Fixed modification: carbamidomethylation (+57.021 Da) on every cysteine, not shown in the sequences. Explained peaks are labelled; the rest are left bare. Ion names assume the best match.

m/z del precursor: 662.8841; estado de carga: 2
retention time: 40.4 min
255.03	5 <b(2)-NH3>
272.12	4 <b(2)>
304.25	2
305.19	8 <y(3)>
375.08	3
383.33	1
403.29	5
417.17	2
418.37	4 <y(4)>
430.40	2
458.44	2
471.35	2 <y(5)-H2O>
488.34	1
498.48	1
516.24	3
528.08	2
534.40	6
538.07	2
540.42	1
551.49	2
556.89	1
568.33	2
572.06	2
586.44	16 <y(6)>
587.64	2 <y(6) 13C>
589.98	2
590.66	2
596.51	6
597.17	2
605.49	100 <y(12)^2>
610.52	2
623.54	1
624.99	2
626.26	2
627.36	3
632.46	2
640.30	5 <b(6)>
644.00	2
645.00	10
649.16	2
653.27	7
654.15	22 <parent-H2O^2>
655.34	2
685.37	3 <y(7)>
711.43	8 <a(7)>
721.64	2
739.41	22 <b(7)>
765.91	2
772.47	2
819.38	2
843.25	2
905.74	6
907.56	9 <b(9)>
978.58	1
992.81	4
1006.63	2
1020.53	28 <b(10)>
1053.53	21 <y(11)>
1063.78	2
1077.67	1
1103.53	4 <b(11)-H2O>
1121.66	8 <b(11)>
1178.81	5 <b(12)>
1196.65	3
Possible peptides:
#1 DRPIASVPAITGK (0.99)
Formula: C58H101N17O18
Calculated monoisotopic mass: 1323.7510 Da
Mass error: +2.0 ppm
Bond coverage: 8 of 12
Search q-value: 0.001
Source protein: Serine/threonine-protein phosphatase 2B catalytic subunit A1 (CNA1, P23287)
Location: 43-55
Taxon: Saccharomyces cerevisiae
Precursor neutral mass: 1323.754 Da
Order taken from the database: P3-S6, P8-A9

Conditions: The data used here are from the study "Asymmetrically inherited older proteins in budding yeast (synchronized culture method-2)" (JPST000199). Sampled organism(s): Saccharomyces cerevisiae. Experimental condition: run type: fraction series; material: mother cells; time: one synchronized cell cycle from virgin G1 cells; fraction: 23. The peptides result from digestion with trypsin. Spectra from LTQ Orbitrap. Expect fragment mass errors of up to 0.5 m/z.